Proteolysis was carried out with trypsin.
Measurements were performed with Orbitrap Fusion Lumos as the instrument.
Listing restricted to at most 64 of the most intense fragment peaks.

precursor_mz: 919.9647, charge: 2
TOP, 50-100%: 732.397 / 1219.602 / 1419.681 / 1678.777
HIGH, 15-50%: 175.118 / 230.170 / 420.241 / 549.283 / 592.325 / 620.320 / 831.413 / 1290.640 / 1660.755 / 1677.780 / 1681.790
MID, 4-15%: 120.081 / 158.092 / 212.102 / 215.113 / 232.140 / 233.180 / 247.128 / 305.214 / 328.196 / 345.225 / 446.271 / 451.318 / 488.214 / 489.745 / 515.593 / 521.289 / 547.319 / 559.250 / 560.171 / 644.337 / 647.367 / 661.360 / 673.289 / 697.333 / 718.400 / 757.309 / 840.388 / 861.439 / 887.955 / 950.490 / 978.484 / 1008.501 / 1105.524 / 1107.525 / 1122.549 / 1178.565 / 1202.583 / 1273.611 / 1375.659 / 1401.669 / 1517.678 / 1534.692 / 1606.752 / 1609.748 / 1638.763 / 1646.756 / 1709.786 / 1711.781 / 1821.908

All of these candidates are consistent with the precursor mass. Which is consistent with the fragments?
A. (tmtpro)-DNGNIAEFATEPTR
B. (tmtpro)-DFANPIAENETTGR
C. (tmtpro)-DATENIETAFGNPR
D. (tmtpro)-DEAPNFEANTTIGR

The answer is D. Matched ions (b and y): 3 for A, 4 for B, 5 for C and 20 for D.

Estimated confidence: confident
Assignments: 175.118 y1, 232.140 y2, 345.225 y3, 446.271 y4, 547.319 y5, 661.360 y6, 732.397 y7, 861.439 y8, 1008.501 y9, 1122.549 y10, 1219.602 y11, 1290.640 y12, 1419.681 y13, 420.241 b1, 549.283 b2, 620.320 b3, 831.413 b5, 978.484 b6, 1107.525 b7, 1178.565 b8, 158.092 y1-NH3, 215.113 y2-NH3, 328.196 y3-NH3, 644.337 y6-NH3, 1105.524 y10-NH3, 1202.583 y11-NH3, 1273.611 y12-NH3, 1401.669 y13-H2O, 521.289 a2, 592.325 a3, 950.490 a6, 212.102 int PN, 488.214 int PNFE, 559.250 int PNFEA, 673.289 int PNFEAN, 120.081 F immonium, 305.214 whole tag